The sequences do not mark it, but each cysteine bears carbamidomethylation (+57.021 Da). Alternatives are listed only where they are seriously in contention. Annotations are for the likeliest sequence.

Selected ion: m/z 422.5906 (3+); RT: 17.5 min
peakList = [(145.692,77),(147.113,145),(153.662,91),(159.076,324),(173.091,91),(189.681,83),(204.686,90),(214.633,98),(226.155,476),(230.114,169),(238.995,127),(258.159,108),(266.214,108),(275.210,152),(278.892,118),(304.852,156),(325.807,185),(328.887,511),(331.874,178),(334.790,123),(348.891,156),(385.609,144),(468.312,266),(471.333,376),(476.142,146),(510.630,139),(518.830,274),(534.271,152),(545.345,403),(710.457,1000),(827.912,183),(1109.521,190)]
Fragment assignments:
mz,ion
147.113,y1 +K
275.210,y2 +K
471.333,y4 +PV
710.457,y7 +PAA
468.312,y9^2+ +PK
518.830,y10^2+ +T
159.076,b2 +SA
230.114,b3 +A
545.345,y11-H2O^2+
173.091,int AT
226.155,int PK
Peptide candidates:
- SAATPKPAAPVKK, secure
Formula: C57H100N16O16; Mass error: -0.3 ppm; Intensity explained: 54%; Bond coverage: 7 of 12; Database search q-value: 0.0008; Order not fixed by the main ion series: S1-A2, P5-K6, P7-A9, P10-V11

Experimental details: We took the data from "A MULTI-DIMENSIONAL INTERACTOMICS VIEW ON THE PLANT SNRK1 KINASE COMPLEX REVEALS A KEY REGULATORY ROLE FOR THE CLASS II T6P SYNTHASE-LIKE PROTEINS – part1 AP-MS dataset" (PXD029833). The sample was prepared from Arabidopsis thaliana. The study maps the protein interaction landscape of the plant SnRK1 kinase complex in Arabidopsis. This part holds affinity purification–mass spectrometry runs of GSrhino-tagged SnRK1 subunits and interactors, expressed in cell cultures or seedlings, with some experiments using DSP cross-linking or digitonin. Proteolysis: trypsin.